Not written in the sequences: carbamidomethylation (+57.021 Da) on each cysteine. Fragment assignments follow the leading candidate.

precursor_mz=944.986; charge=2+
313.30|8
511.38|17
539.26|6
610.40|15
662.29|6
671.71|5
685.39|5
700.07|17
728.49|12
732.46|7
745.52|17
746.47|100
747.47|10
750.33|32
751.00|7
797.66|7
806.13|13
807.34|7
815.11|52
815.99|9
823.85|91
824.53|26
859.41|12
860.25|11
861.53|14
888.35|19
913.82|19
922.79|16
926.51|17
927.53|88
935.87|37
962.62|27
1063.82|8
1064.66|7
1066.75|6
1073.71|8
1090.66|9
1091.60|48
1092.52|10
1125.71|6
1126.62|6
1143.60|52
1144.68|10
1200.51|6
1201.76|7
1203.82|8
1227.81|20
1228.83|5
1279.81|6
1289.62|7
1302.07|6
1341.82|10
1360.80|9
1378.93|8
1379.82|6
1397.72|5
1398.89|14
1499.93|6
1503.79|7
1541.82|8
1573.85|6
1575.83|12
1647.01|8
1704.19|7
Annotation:
- 511.38: y_3
- 610.40: y_4
- 746.47: y_5
- 861.53: y_6
- 962.62: y_7
- 1091.60: y_8
- 1227.81: y_9
- 1341.82: y_10
- 671.71: y_10^2
- 1398.89: y_11
- 700.07: y_11^2
- 1499.93: y_12
- 750.33: y_12^2
- 1647.01: y_13
- 823.85: y_13^2
- 662.29: b_6
- 927.53: b_8
- 1143.60: b_10
- 1279.81: b_11
- 1378.93: b_12
- 1541.82: b_13
- 728.49: y_5-18
- 1073.71: y_8-18
- 815.11: y_13-18^2
- 1125.71: b_10-18
- 1360.80: b_12-18
- 935.87: p-18^2
- 747.47: y_5+i
- 1092.52: y_8+i
- 1144.68: b_10+i
- 1228.83: y_9+i
- 1379.82: b_12+i
Assignment: IEFTGNK(+8)ETDK(+8)VYYR(+10), confident, 99%
Mods: a heavy SILAC label on K7, a heavy SILAC label on K11 and a heavy SILAC label on R15 | Chemical formula: C66[13C]18H127N13[15N]8O27 | Theoretical neutral mass: 1887.9577 Da | Matched intensity: 71% | Backbone bonds with an ion: 12 of 14 | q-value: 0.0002 | Organism: Staphylococcus aureus | Order taken from the database: I1-E2, Y14-R15

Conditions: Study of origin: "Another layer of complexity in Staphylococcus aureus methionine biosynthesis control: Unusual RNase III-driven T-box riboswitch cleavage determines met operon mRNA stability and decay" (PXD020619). The sample is from Staphylococcus aureus subsp. aureus str. Newman. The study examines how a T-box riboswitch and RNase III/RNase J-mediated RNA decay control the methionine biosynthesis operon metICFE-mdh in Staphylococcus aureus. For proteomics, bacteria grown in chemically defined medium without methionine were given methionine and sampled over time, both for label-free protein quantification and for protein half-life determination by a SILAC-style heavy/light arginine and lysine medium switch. Sample conditions: strain: Newman; material: cells; medium: chemically defined medium without methionine; treatment: methionine addition after methionine deprivation; dose: 10 mM methionine. The digest was prepared with trypsin. Fragment tolerance: 0.5 m/z.